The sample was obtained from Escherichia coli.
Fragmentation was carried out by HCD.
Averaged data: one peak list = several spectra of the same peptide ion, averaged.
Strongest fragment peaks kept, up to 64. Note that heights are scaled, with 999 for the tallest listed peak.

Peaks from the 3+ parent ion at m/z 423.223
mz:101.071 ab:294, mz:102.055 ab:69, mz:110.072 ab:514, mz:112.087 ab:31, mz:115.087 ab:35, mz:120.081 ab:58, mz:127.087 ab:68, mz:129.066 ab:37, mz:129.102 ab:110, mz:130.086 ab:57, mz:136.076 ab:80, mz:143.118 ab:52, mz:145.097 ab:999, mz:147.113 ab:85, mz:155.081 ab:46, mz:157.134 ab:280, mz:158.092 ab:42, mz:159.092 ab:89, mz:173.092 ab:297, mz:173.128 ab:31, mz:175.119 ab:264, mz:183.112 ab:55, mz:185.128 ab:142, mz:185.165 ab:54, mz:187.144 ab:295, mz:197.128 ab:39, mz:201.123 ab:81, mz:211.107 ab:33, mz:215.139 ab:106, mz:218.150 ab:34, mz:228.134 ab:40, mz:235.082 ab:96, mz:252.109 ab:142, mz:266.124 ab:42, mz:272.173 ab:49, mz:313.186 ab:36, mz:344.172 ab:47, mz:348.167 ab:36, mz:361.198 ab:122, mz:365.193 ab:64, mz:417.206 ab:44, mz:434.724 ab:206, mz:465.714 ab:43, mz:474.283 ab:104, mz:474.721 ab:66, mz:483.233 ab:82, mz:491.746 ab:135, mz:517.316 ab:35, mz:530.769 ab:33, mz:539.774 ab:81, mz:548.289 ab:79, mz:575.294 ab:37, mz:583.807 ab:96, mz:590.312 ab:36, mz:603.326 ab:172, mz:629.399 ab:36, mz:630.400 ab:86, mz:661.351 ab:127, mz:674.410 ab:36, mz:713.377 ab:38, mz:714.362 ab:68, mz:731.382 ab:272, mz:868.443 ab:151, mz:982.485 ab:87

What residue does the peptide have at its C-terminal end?
Arginine, written R.

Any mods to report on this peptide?
The answer is no.

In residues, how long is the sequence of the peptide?
The peptide has 10 residues.

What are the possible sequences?
TAINHQEIWR, probability 99%

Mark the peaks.
y1 at 175.119 | y2 at 361.198 | y3 at 474.283 | y4 at 603.326 | y5 at 731.382 | y6 at 868.443 | y6^2+ at 434.724 | y7 at 982.485 | y7^2+ at 491.746 | y8^2+ at 548.289 | y9^2+ at 583.807 | b2 at 173.092 | y1-NH3 at 158.092 | y2-NH3 at 344.172 | y5-H2O at 713.377 | y5-NH3 at 714.362 | y7-NH3^2+ at 483.233 | y8-NH3^2+ at 539.774 | y9-NH3^2+ at 575.294 | b2-H2O at 155.081 | a2 at 145.097 | internal AI-CO at 157.134 | internal AI at 185.128 | internal IN at 228.134 | internal NH at 252.109 | internal HQ at 266.124 | internal INH at 365.193 | imm. Q at 101.071 | imm. E at 102.055 | imm. H at 110.072 | imm. R-NH3 at 112.087 | imm. W at 159.092

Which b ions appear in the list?
b2.

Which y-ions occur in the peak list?
y1, y2, y3, y4, y5, y6, y7, y8 and y9.

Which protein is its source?
2-isopropylmalate synthase (leuA, P09151), residues 259 to 268.

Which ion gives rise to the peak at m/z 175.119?
The signal at m/z 175.119 is annotated y1: the last residue (R), charge 1+.